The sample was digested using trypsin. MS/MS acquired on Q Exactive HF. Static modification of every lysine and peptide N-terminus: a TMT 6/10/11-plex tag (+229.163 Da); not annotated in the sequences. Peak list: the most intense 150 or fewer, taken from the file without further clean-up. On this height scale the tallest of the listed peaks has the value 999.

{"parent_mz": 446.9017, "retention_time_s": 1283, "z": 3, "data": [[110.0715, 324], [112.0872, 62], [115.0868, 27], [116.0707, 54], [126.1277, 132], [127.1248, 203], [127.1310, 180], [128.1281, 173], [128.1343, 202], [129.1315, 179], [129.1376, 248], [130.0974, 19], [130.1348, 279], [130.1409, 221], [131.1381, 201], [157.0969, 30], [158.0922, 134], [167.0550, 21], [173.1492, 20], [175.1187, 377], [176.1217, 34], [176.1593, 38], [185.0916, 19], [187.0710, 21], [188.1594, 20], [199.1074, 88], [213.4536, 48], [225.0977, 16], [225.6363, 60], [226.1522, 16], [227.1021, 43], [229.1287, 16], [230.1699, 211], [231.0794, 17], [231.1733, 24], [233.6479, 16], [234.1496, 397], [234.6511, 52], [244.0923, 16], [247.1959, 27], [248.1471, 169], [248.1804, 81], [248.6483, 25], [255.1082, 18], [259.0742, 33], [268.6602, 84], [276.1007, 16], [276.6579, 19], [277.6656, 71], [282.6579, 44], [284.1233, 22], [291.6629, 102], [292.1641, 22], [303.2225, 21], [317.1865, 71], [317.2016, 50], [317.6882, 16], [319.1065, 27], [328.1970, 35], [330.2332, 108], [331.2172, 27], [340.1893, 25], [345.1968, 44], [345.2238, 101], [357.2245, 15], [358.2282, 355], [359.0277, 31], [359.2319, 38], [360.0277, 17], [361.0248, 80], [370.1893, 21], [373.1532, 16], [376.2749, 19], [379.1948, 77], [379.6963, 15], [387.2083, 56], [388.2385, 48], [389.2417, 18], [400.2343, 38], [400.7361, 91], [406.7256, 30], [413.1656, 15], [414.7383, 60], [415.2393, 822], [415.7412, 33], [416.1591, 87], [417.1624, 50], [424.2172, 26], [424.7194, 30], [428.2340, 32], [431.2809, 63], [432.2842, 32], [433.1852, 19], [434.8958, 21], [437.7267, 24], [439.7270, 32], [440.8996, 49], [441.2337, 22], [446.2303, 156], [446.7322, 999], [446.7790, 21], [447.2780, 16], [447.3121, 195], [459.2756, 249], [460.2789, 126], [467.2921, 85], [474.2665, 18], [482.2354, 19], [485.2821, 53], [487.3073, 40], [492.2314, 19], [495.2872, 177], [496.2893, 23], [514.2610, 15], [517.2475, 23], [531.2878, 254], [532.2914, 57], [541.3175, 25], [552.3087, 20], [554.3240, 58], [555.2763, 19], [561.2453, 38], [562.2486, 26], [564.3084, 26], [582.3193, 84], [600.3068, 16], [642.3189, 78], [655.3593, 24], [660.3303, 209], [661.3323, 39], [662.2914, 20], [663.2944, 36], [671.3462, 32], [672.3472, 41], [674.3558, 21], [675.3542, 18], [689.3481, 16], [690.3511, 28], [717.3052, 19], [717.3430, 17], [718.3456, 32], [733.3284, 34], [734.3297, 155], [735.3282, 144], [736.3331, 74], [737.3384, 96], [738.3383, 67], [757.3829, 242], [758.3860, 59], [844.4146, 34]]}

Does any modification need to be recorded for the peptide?
No modification to report.

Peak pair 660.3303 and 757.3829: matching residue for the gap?
The step is 97.0526; proline (P) has residue mass 97.0528 and matches it.

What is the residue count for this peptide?
10 residues in total.

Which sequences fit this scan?
QHSPEGEGLR, 0.99

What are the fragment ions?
[(110.0715, "immonium H"), (112.0872, "immonium R-NH3"), (126.1277, "reporter ion"), (127.1248, "reporter ion"), (127.1310, "reporter ion"), (128.1281, "reporter ion"), (128.1343, "reporter ion"), (129.1315, "reporter ion"), (129.1376, "reporter ion"), (130.1348, "reporter ion"), (130.1409, "reporter ion"), (131.1381, "reporter ion"), (157.0969, "int(SP-CO)"), (158.0922, "y1-NH3+"), (175.1187, "y1+"), (176.1217, "y1+ 13C"), (185.0916, "int(SP)"), (187.0710, "int(EG)"), (199.1074, "int(PE-CO)"), (225.0977, "int(HS)"), (227.1021, "int(PE)"), (230.1699, "intact tag"), (231.1733, "intact tag 13C"), (244.0923, "int(GEG)"), (248.1471, "b2++"), (248.6483, "b2++ 13C"), (282.6579, "b3-H2O++"), (284.1233, "int(PEG)"), (291.6629, "b3++"), (292.1641, "b3++ 13C"), (328.1970, "y3-NH3+"), (330.2332, "a1+"), (340.1893, "b4++"), (345.2238, "y3+"), (358.2282, "b1+"), (359.2319, "b1+ 13C"), (370.1893, "y7-H2O++"), (379.1948, "y7++"), (379.6963, "y7++ 13C"), (413.1656, "int(PEGE)"), (424.2172, "b6-H2O++"), (440.8996, "prec-H2O+++"), (441.2337, "prec-H2O+++ 13C"), (467.2921, "a2+"), (474.2665, "y4+"), (482.2354, "y9-H2O++"), (495.2872, "b2+"), (496.2893, "b2+ 13C"), (514.2610, "y5-NH3+"), (517.2475, "b8-H2O++"), (531.2878, "y5+"), (532.2914, "y5+ 13C"), (554.3240, "a3+"), (564.3084, "b3-H2O+"), (582.3193, "b3+"), (642.3189, "y6-H2O+"), (660.3303, "y6+"), (661.3323, "y6+ 13C"), (757.3829, "y7+"), (758.3860, "y7+ 13C"), (844.4146, "y8+")]

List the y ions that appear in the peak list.
y1, y3, y4, y5, y6, y7 and y8.

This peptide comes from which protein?
Cardiomyopathy-associated protein 5 (CMYA5, A0A3Q2HGQ7), residues 4085 to 4094.

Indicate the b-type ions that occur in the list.
b1, b2, b3 and b4.